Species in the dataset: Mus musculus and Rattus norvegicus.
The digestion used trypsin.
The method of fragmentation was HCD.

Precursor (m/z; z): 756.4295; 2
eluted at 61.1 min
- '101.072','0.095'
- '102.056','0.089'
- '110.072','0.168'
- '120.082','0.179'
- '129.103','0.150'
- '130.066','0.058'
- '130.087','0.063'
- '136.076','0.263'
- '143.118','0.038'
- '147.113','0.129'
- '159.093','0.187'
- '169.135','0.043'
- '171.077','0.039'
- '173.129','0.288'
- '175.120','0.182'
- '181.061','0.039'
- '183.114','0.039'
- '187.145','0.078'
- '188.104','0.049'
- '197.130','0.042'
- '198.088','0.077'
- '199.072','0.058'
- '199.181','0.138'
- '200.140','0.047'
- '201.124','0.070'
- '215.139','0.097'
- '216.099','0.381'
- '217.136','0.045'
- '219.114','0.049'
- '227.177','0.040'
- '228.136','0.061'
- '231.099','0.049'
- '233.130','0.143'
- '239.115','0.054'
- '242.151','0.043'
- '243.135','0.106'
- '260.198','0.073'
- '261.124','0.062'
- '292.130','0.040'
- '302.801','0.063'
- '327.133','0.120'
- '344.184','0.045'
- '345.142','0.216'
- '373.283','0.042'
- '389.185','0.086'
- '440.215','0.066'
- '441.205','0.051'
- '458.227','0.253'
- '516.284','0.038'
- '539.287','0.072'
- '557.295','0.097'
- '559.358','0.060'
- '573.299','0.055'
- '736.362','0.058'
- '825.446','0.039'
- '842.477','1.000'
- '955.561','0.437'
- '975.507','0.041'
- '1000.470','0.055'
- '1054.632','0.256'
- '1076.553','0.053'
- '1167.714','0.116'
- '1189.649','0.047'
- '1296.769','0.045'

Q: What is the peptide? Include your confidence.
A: NTELVLPGEAISIR
Est. probability: 0.99
Alternative assignments: -

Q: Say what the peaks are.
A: y8 (842.477) | y9 (955.561) | b2 (216.099) | internal IS-28 (173.129) | y10 (1054.632) | b4 (458.227) | b3 (345.142) | y1 (175.120) | b3-18 (327.133) | y11 (1167.714) | internal EL (243.135) | internal EL-28 (215.139) | b5 (557.295) | immonium E (102.056) | b2-18 (198.088) | b5-18 (539.287) | internal IS (201.124) | b4-18 (440.215) | y5 (559.358) | b2-17 (199.072) | b4-17 (441.205) | internal TE (231.099) | a2 (188.104) | y12 (1296.769) | internal TEL (344.184) | y8-17 (825.446) | internal IS-18 (183.114)

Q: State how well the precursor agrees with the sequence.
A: The computed m/z is 756.4250; the error is therefore +5.9 ppm.

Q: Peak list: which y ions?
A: y1, y5, y8, y9, y10, y11 and y12.

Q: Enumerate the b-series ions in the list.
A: b2, b3, b4 and b5.